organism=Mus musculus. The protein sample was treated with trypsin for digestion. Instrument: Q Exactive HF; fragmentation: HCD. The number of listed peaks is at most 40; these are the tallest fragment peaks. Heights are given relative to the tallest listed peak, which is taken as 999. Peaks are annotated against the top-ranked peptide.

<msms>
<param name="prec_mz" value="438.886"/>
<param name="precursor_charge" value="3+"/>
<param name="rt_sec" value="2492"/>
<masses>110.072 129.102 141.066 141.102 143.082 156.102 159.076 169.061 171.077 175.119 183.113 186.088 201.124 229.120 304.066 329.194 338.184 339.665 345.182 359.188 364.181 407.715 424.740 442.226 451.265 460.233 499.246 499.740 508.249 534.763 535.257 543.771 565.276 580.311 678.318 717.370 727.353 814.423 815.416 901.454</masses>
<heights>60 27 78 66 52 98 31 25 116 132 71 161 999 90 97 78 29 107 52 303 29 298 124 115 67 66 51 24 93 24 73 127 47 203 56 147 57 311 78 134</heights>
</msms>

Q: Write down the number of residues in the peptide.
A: The peptide has 11 residues.

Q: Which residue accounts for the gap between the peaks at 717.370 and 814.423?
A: The observed gap, 97.053, agrees with the residue mass of proline (P), 97.053.

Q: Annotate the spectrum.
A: y1 = 175.119 | y2 = 338.184 | y3 = 451.265 | y4 = 580.311 | y5 = 717.370 | y5^2+ = 359.188 | y6 = 814.423 | y6^2+ = 407.715 | y7 = 901.454 | y8^2+ = 508.249 | y9^2+ = 543.771 | b2 = 229.120 | y7-H2O^2+ = 442.226 | y8-H2O^2+ = 499.246 | y8-NH3^2+ = 499.740 | y9-H2O^2+ = 534.763 | y9-NH3^2+ = 535.257 | a2 = 201.124 | int(AN) = 186.088 | Imm-H = 110.072

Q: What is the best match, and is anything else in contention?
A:
1) DIANSPHELYR (99%)

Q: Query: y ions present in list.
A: y1, y2, y3, y4, y5, y6, y7, y8 and y9.

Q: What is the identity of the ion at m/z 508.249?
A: Assignment for m/z 508.249: y8^2+, i.e. the last 8 residues (NSPHELYR), charge 2+.

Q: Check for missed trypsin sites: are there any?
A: No missed sites.

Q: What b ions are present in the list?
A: b2.